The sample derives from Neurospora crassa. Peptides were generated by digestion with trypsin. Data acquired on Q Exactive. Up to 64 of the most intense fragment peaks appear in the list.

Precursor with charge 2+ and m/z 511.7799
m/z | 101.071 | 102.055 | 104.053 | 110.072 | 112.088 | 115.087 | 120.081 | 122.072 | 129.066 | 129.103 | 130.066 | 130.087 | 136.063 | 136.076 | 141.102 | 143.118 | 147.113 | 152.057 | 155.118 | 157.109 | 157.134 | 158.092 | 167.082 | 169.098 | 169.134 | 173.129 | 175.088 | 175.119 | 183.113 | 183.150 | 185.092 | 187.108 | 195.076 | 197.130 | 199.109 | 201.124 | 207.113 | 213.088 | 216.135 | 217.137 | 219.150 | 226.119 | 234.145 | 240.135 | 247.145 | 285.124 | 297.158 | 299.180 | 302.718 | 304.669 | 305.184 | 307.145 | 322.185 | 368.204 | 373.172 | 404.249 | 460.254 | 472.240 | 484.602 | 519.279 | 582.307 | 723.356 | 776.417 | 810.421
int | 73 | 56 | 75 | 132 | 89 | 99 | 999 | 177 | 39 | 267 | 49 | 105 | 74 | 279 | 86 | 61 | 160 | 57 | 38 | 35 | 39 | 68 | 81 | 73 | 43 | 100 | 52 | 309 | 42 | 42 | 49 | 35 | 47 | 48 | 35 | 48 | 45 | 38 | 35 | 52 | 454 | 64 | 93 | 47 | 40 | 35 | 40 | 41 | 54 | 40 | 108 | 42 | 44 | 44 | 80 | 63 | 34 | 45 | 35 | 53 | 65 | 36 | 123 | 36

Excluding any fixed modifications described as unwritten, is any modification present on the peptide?
No reportable modification.

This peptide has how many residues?
Length: 10 residues.

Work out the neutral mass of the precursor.
The value is 1021.545 Da, the product of (m/z − 1.00728) and 2.

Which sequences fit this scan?
FVGSIDVASK [high]

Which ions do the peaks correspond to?
120.081 immonium F, 129.103 y1-H2O, 130.087 y1-NH3, 147.113 y1, 216.135 y2-H2O, 219.150 a2, 234.145 y2, 247.145 b2, 305.184 y3, 373.172 internal GSID, 404.249 y4, 519.279 y5, 776.417 y8

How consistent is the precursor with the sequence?
By calculation the m/z is 511.7795, which means an error of +0.8 ppm.

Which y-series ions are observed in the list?
y1, y2, y3, y4, y5 and y8.

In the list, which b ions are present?
b2.